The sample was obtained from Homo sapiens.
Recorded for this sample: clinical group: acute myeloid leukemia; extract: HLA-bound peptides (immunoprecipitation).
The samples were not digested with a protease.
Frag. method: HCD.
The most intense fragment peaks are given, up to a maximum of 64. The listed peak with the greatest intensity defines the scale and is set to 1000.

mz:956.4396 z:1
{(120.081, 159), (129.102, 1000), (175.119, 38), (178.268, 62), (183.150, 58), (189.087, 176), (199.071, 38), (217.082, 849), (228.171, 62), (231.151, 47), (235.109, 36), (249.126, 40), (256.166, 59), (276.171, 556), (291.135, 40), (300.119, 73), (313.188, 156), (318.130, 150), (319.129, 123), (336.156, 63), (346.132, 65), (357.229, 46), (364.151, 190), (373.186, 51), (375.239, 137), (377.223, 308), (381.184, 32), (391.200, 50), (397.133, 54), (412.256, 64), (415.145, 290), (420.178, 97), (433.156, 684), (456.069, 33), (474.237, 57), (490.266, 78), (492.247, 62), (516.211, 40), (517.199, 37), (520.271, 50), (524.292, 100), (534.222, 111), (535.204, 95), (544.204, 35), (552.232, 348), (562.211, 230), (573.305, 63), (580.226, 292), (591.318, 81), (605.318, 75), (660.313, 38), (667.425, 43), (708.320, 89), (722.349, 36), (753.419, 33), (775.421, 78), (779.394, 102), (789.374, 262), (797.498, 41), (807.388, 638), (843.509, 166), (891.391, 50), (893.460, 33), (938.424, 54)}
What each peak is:
Imm-F	120.081
a2	189.087
b2	217.082
internal-KV	228.171
y2	249.126
internal-FK	276.171
b3	318.130
internal-TDF	364.151
internal-FKV	375.239
y3	377.223
internal-DFK	391.200
b4-H2O	415.145
b4	433.156
internal-DFKV	490.266
internal-TDFK	492.247
y4	524.292
a5	552.232
b5-H2O	562.211
b5	580.226
b6	708.320
y6-H2O	722.349
a7	779.394
b7-H2O	789.374
b7	807.388
precursor-H2O	938.424
Putative peptide: SETDFKVM
Assignment confidence: confident, 99%
Theoretical neutral mass: 955.4321 Da | Error: +0.3 ppm | Bond coverage: 6 of 7 | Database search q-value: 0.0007 | Protein: Pre-mRNA-splicing regulator WTAP (WTAP, Q15007) | Residues the ladder does not order: S1-E2